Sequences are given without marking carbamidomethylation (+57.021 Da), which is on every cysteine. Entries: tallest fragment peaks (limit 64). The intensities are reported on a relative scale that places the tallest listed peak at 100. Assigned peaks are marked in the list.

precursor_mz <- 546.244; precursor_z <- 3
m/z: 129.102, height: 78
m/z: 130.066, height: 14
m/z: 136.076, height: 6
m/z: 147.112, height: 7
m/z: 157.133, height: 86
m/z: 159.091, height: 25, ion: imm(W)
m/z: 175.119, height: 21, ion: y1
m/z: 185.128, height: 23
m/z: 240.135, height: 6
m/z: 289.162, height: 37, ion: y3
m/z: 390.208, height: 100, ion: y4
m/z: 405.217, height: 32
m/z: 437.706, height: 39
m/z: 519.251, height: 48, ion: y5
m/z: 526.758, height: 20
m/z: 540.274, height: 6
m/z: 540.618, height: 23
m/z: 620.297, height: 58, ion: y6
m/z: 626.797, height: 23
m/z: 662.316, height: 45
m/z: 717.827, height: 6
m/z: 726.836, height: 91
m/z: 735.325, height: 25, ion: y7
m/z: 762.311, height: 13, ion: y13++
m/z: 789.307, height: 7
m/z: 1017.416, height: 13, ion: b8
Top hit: LDERDSWDTETGGR (prob. 99%)
Modifications: none
Molecular formula: C66H101N21O28
Calculated monoisotopic mass: 1635.7125 Da
Matched intensity: 40%
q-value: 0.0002
Protein: Probable M18 family aminopeptidase 2 (apeB, Q88M44)
Location: 38-51
Protein's organism: Pseudomonas putida

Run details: Sample origin: Pseudomonas putida KT2440. Sample conditions: strain: PaW85 (KT2440 isogenic); material: whole cells; genotype: wild type; medium: M9 glucose + casamino acids; time: mid-log phase. Digestion was done with trypsin. What were the spectra measured on? LTQ Orbitrap XL.